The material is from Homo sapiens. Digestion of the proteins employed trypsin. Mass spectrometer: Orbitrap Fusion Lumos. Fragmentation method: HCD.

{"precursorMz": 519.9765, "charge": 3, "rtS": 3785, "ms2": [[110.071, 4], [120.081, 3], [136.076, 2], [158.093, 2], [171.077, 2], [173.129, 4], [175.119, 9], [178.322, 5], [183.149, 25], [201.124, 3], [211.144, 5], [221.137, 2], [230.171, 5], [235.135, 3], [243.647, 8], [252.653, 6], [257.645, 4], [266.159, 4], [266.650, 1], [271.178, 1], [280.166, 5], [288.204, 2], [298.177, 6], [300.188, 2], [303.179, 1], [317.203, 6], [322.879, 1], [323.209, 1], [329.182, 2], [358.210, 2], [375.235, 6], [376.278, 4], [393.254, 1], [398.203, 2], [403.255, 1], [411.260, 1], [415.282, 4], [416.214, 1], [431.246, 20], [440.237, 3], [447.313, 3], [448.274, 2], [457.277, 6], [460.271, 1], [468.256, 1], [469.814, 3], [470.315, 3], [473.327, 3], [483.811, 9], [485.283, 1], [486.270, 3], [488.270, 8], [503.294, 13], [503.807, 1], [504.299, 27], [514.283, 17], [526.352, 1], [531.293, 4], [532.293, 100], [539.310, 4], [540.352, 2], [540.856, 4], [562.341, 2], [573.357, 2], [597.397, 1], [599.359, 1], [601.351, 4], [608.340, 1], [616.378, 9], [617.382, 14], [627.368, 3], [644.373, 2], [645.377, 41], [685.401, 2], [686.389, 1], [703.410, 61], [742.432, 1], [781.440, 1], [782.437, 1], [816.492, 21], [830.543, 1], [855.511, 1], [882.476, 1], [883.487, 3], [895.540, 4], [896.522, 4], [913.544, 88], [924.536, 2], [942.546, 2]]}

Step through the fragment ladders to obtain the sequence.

Precursor at m/z 519.9765 and 3+, hence neutral mass 1556.908 Da.

From a start of water plus a proton (19.018), the y ions read from the C-terminal end:
y1 175.119: +156.101 = R
y2 288.204: +113.085 = L/I
y3 375.235: +87.031 = S
y4 503.294: +128.059 = Q
y5 616.378: +113.084 = L/I
y6 703.410: +87.032 = S
y7 816.492: +113.082 = L/I
y8 913.544: +97.052 = P
MH+ - last y ion: 644.37 = an unread stretch

We read the b series from the N-terminus, starting from a proton (1.007):
b1 317.203: +316.196 = S with the terminal +229.16
b2 431.246: +114.043 = N
b3 532.293: +101.047 = T
b4 645.377: +113.084 = L/I
b5 742.432: +97.055 = P
b6 855.511: +113.079 = L/I
b7 942.546: +87.035 = S

matched_peptide = (+229.16)-SNTLPISLQSIR; calculated_mass = 1556.909 Da. Note that the steps do not separate L from I.

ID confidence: secure, 99%
Fragment ions: 158.093 (y1-17), 173.129 (internal IS-28), 175.119 (y1), 183.149 (internal LP-28), 201.124 (internal IS), 211.144 (internal LP), 230.171 (whole tag), 271.178 (y2-17), 280.166 (internal PIS-18), 288.204 (y2), 298.177 (internal PIS), 317.203 (b1), 329.182 (internal NTL), 358.210 (y3-17), 375.235 (y3), 403.255 (a2), 411.260 (internal LPIS), 416.214 (internal SLQS), 431.246 (b2), 448.274 (y8-18(2+)), 457.277 (y8(2+)), 485.283 (y4-18), 486.270 (y4-17), 503.294 (y4), 504.299 (a3), 514.283 (b3-18), 532.293 (b3), 616.378 (y5), 617.382 (a4), 627.368 (b4-18), 645.377 (b4), 685.401 (y6-18), 686.389 (y6-17), 703.410 (y6), 742.432 (b5), 816.492 (y7), 855.511 (b6), 895.540 (y8-18), 896.522 (y8-17), 913.544 (y8), 924.536 (b7-18), 942.546 (b7)